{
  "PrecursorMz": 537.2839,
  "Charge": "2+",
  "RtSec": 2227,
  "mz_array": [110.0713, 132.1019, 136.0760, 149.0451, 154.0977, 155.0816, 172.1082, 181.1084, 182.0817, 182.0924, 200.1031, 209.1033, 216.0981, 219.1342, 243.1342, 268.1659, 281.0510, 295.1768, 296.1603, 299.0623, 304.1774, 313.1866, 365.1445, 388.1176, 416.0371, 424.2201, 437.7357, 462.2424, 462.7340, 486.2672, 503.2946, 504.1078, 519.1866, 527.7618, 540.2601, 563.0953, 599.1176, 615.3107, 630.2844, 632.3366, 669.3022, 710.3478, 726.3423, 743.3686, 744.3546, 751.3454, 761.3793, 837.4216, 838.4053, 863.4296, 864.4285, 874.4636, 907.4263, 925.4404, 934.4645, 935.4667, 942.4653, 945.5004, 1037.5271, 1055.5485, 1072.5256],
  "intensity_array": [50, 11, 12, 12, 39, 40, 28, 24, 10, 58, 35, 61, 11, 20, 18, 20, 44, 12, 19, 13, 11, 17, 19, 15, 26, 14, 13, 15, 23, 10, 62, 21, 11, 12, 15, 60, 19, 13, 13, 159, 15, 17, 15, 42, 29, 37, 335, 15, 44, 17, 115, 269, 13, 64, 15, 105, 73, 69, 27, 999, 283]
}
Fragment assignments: y1 at 132.1019, y2 at 219.1342, y4 at 503.2946, y5 at 632.3366, y6 at 761.3793, y7 at 874.4636, y7++ at 437.7357, y8 at 945.5004, b2 at 200.1031, b3 at 313.1866, b8 at 942.4653, y4-NH3 at 486.2672, y5-NH3 at 615.3107, y6-H2O at 743.3686, y6-NH3 at 744.3546, b2-H2O at 182.0924, b3-H2O at 295.1768, b3-NH3 at 296.1603, b4-H2O at 424.2201, b6-NH3 at 710.3478, b7-H2O at 837.4216, b7-NH3 at 838.4053, b8-NH3 at 925.4404, b8-H2O++ at 462.7340, a2 at 172.1082
Suggested sequence: QAIEERQSL (99%)
Modified residues: none; Calculated monoisotopic mass: 1072.5513 Da; Error: +1.8 ppm; Share of listed intensity explained: 39%; Bond coverage: 7 of 8; Order taken from the database: R6-Q7

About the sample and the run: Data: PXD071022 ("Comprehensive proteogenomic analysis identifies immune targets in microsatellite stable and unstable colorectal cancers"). The sample was obtained from Homo sapiens. Recorded for this sample: material: primary tumor tissue (rectum); clinical group: rectum adenocarcinoma; extract: HLA class I peptides (W6/32 immunoprecipitation). Digestion protocol: none (no protease). Data were collected on Orbitrap Ascend.